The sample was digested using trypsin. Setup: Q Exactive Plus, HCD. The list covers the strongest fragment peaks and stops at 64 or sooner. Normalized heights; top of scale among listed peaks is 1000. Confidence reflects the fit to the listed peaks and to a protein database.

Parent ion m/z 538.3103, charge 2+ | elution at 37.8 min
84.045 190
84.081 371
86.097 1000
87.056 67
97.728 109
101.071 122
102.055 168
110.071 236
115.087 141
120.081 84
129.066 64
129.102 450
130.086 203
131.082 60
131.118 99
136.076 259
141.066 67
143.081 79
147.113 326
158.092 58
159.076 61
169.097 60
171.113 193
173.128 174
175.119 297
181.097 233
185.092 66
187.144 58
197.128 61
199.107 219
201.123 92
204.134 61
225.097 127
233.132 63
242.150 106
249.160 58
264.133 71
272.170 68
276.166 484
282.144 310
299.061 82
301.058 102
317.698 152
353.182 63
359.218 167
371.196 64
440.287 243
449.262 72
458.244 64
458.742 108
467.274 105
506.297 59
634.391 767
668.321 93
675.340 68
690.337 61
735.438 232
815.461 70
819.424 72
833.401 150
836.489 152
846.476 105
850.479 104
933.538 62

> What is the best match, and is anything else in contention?
1) AAPTTPPPPVK, 99%

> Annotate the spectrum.
y1+ (147.113); y4+ (440.287); y6+ (634.391); y6++ (317.698); y7+ (735.438); y8+ (836.489); y9+ (933.538); y9++ (467.274); b2+ (143.081); y1-H2O+ (129.102); y1-NH3+ (130.086); y7-H2O++ (359.218); a2+ (115.087); K-NH3 immonium (84.081)

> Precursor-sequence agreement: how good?
Theoretical m/z = 538.3109, thus error = -1.2 ppm.

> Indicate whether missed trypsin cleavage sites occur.
Missed sites: 0.

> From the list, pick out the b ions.
b2.

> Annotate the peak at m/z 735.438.
Peak m/z 735.438 -> y7+: the last 7 residues (TPPPPVK), charge 1+.